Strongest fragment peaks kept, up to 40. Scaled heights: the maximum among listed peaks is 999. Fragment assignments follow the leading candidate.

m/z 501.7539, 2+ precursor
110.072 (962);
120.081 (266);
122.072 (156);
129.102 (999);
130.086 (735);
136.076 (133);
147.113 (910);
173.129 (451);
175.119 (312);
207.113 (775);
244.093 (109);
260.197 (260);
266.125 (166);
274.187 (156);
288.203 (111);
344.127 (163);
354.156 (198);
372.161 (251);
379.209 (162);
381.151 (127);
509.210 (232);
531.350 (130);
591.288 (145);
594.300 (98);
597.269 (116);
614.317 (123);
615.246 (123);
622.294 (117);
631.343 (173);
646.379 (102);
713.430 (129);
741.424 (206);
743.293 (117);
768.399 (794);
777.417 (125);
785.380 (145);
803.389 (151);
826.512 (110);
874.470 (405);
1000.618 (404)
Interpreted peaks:
147.11 → y1
260.20 → y2
631.34 → y5
768.40 → y6
615.25 → b5
129.10 → y1-H2O
130.09 → y1-NH3
614.32 → y5-NH3
354.16 → b3-H2O
207.11 → a2
244.09 → internal QD
266.13 → internal HQ
381.15 → internal HQD
509.21 → internal HQDQ
110.07 → Imm-H
120.08 → Imm-F
Assignment: SFHQDQIK
How sure: 99%
PTMs: none; Precursor mass error: +0.2 ppm; Share of listed intensity explained: 61%; Neutral mass: 1001.493 Da

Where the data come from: Species listed for the study: Spodoptera frugiperda and Trichoplusia ni. Experimental condition: strain: Sf21; material: cells; extract: tryptic peptides, high pH reversed-phase prefractionated; method: MaxQuant Andromeda peak list, HCD FTMS. Peptides were generated by digestion with trypsin. Peaks come from MaxQuant's processed lists, in which most multiply charged fragments are given as 1+.